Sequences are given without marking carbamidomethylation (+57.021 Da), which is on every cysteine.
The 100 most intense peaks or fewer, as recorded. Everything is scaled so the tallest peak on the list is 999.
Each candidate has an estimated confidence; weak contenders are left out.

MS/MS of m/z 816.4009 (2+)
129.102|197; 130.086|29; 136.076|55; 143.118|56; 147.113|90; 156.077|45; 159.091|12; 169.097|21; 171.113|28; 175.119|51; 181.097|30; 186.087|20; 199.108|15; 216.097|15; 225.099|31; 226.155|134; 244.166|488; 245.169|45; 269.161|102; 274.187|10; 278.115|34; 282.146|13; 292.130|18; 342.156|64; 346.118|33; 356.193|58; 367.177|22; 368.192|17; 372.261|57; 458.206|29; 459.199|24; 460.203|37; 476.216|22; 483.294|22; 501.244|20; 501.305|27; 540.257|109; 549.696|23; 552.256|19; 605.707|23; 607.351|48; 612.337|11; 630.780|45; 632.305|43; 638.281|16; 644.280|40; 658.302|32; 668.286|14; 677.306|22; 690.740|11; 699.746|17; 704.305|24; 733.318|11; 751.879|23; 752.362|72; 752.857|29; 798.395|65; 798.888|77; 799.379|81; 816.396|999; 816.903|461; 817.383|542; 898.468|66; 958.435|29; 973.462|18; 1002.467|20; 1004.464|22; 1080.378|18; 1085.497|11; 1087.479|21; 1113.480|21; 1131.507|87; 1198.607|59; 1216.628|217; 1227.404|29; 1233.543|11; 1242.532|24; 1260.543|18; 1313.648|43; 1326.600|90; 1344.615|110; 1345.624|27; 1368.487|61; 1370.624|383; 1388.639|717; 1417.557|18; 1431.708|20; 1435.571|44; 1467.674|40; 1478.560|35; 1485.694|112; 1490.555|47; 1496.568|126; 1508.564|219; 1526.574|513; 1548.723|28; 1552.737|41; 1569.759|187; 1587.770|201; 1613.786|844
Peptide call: EATNPPIIQEEKPK with a calcium ion in place of two protons (+37.947 Da); the site is not settled
ID confidence: 90%
Alternatives: none in contention
Organism: Mus musculus; Precursor neutral mass: 1630.787 Da
Interpreted peaks: {"129.10": "y1-H2O", "130.09": "y1-NH3", "147.11": "y1", "226.16": "y2-H2O", "244.17": "y2", "245.17": "y2 13C", "372.26": "y3", "483.29": "y4-H2O", "501.31": "y4", "751.88": "y13²⁺", "1131.51": "b10", "1198.61": "y10-H2O", "1216.63": "y10", "1242.53": "b11-H2O", "1260.54": "b11", "1313.65": "y11-NH3", "1370.62": "b12-H2O", "1388.64": "b12", "1431.71": "y12", "1467.67": "b13-H2O", "1485.69": "b13"}

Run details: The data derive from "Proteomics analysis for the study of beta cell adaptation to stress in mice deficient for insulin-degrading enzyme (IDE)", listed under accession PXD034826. The sample was prepared from Mus musculus. Protease: trypsin. Recorded on timsTOF. Fragments with a clear isotope pattern were recalculated as singly charged ions.